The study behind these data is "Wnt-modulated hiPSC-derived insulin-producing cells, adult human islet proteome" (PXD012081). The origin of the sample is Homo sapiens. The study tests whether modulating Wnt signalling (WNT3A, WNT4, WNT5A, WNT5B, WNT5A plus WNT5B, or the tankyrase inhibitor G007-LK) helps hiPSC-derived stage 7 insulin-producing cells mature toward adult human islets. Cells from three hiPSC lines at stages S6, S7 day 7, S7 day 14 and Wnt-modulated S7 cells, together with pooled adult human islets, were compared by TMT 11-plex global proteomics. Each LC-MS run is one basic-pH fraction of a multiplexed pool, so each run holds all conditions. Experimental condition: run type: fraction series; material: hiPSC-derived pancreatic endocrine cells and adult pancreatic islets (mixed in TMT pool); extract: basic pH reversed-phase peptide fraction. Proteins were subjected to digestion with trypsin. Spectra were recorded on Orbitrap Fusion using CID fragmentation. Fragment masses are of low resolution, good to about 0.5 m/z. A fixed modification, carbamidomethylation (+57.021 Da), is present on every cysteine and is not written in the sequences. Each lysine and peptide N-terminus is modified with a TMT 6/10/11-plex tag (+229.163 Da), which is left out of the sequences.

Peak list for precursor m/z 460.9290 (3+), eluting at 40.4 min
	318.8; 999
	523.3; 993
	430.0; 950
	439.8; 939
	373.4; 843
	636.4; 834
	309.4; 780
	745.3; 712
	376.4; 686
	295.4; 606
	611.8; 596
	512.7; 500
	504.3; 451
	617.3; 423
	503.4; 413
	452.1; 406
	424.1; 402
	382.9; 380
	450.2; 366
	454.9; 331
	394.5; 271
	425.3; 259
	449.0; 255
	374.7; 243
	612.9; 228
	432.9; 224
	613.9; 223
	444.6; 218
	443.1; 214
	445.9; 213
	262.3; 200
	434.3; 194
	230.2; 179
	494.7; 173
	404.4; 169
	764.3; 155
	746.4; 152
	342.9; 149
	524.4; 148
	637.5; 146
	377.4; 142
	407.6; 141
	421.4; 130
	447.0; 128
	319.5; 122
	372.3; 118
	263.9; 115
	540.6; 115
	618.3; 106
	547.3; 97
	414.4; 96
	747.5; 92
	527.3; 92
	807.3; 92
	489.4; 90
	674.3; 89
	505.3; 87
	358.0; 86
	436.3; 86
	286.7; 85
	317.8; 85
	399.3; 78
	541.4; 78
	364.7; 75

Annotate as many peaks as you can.
376.4 (y1) | 523.3 (y2) | 262.3 (y2 2+) | 636.4 (y3) | 318.8 (y3 2+) | 382.9 (y4 2+) | 504.3 (b2) | 617.3 (b3) | 373.4 (b4 2+) | 430.0 (b5 2+) | 503.4 (b6 2+) | 454.9 (prec-H2O 3+) | 377.4 (y1 iso1) | 524.4 (y2 iso1) | 618.3 (b3 iso1) | 637.5 (y3 iso1)

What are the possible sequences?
{"NCIQLM(+15.99)K": "firm, 99%"}

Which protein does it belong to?
Tripeptidyl-peptidase 2 (TPP2, P29144), residues 1217 to 1223.

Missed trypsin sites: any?
None present.

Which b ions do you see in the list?
b2, b3, b4, b5 and b6.